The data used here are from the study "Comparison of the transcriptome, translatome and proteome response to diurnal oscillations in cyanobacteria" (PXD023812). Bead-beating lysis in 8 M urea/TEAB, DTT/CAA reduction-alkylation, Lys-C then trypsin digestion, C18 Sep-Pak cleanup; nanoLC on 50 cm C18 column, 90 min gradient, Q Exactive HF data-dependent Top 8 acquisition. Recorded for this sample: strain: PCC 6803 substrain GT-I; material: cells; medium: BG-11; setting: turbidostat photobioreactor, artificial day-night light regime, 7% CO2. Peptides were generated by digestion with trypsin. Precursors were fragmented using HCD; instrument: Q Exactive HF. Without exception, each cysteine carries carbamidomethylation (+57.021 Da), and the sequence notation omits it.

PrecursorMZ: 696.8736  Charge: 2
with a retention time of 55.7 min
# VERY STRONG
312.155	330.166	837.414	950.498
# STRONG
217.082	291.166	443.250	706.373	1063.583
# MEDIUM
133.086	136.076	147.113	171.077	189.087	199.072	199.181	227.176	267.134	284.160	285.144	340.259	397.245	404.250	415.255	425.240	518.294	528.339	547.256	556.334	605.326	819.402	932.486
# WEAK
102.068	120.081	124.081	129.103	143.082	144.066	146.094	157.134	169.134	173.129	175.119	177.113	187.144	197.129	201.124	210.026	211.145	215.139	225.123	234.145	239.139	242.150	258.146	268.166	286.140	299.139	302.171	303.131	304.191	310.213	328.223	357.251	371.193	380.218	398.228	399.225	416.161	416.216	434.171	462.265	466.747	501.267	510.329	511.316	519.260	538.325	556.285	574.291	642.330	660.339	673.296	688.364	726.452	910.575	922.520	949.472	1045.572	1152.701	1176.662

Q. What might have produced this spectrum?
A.
#1 N[+0.9840]TLLIMTSNIGSK, probability 0.99

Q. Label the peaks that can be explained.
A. y1-H2O (129.103) | y1 (147.113) | TL-CO internal (187.144) | a2 (189.087) | TL-H2O internal (197.129) | b2-H2O (199.072) | LL-CO internal (199.181) | TL internal (215.139) | b2 (217.082) | LL internal (227.176) | y2 (234.145) | IGS internal (258.146) | y3 (291.166) | a3 (302.171) | TSN internal (303.131) | TLL-H2O internal (310.213) | b3-H2O (312.155) | TLL internal (328.223) | b3 (330.166) | LLI internal (340.259) | y4 (404.250) | a4 (415.255) | TSNI internal (416.216) | b4-H2O (425.240) | MTSN internal (434.171) | b4 (443.250) | y9-H2O++ (466.747) | y5-NH3 (501.267) | y5 (518.294) | a5 (528.339) | b5-H2O (538.325) | b5 (556.334) | y6 (605.326) | precursor-NH3++ (688.364) | y7 (706.373) | y8-H2O (819.402) | y8 (837.414) | y9-H2O (932.486) | y9 (950.498) | y10-H2O (1045.572) | y10 (1063.583) | y11 (1176.662)

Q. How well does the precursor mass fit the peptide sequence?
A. The m/z calculates to 696.8738, so the error is -0.3 ppm.